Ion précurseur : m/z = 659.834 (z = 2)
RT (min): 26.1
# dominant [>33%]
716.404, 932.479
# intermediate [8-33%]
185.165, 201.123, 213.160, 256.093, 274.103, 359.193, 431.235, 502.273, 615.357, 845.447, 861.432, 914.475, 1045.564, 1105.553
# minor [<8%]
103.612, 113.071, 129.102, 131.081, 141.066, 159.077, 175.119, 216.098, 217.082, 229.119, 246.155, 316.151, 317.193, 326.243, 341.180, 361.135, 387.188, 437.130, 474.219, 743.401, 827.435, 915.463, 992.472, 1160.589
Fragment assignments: 175.119 y1, 246.155 y2, 317.193 y3, 431.235 y4, 502.273 y5, 615.357 y6, 716.404 y7, 845.447 y8, 932.479 y9, 1045.564 y10, 1160.589 y11, 159.077 b2, 274.103 b3, 387.188 b4, 474.219 b5, 827.435 y8-18, 914.475 y9-18, 141.066 b2-18, 256.093 b3-18, 131.081 a2, 359.193 a4, 201.123 IS internal, 217.082 TD internal, 229.119 DI internal, 316.151 DIS internal
Top hit: GTDISETLANAAR [very strong]
Modifications: none; Bonds covered: 11 of 12; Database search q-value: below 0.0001; Protein match: L-glutamate gamma-semialdehyde dehydrogenase (Amuc_2066, B2UPA5); Organism: Akkermansia muciniphila; Residues whose order the peaks leave open: G1-T2

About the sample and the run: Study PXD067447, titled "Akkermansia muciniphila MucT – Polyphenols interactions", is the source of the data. Sample from Akkermansia muciniphila ATCC BAA-835. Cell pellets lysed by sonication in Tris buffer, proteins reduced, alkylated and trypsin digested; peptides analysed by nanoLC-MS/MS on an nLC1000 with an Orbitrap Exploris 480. Experimental condition: strain: MucT (ATCC BAA-835); material: cells; medium: basal medium; treatment: vehicle control; time: 21 h. Enzyme: trypsin. Setup: Orbitrap Exploris 480, HCD.